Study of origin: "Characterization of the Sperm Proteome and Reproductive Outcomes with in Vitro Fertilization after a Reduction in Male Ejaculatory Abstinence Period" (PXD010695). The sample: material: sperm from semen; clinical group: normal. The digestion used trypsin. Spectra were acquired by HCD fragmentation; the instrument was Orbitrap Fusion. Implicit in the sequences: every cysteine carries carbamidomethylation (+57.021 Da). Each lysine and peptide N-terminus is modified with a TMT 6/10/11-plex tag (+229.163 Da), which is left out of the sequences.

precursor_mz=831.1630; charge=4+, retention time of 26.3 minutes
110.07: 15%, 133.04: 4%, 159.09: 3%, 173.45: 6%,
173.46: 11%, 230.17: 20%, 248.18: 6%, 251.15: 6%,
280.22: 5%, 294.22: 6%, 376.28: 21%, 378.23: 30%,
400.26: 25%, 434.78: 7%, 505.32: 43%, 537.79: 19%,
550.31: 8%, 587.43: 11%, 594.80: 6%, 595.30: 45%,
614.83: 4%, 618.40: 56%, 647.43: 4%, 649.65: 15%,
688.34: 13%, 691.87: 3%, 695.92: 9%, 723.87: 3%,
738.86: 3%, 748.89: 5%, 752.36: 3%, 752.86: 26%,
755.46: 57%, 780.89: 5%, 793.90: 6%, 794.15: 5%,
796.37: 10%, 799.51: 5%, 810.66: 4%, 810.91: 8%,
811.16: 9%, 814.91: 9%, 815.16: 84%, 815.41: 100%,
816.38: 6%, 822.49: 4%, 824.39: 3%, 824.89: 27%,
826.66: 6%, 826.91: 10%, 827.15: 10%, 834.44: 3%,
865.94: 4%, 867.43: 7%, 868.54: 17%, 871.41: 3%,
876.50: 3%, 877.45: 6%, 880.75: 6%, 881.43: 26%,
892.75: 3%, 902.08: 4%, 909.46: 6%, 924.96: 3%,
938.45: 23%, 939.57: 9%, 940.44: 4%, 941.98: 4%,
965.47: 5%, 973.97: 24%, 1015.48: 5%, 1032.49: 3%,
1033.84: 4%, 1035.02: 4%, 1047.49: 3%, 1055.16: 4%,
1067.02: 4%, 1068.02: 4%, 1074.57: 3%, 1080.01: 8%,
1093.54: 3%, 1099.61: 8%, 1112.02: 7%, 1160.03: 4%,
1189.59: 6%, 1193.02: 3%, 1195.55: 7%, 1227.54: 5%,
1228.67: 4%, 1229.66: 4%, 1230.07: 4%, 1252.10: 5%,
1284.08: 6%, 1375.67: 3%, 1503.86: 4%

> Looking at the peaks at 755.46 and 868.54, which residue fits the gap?
Taking the difference yields 113.08, in agreement with leucine or isoleucine (L/I), residue mass 113.08.

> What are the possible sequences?
KPDCDDWESGLNAM(+15.99)ECALHLEK
Match confidence: 99%
Competing matches: n/a

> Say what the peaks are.
110.07 H immonium; 133.04 C(cam) immonium; 159.09 W immonium; 230.17 tag ion; 251.15 int(LH); 294.22 b1^2+; 376.28 y1; 378.23 y4^2+; 400.26 b3^2+; 434.78 y5^2+; 505.32 y2; 537.79 b5^2+; 550.31 y7^2+; 587.43 b1; 595.30 b6^2+; 614.83 y8^2+; 618.40 y3; 688.34 b7^2+; 691.87 y10-CH4SO^2+; 723.87 y10^2+; 748.89 y11-CH4SO^2+; 752.86 b8^2+; 755.46 y4; 780.89 y11^2+; 796.37 b9^2+; 799.51 b3; 815.16 parent-CH4SO^4+; 815.41 parent-CH4SO^4+ isotope; 816.38 b10-NH3^2+; 824.89 b10^2+; 826.66 parent-H2O^4+; 826.91 parent-NH3^4+; 827.15 parent-NH3^4+ isotope; 865.94 y13^2+; 868.54 y5; 881.43 b11^2+; 902.08 b19^3+; 909.46 y14^2+; 938.45 b12^2+; 973.97 b13^2+; 1035.02 y16-CH4SO^2+; 1047.49 b14^2+; 1067.02 y16^2+; 1074.57 b5; 1099.61 y7; 1112.02 b15^2+; 1189.59 b6; 1227.54 b17^2+; 1284.08 b18^2+; 1375.67 b7

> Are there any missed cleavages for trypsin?
Zero.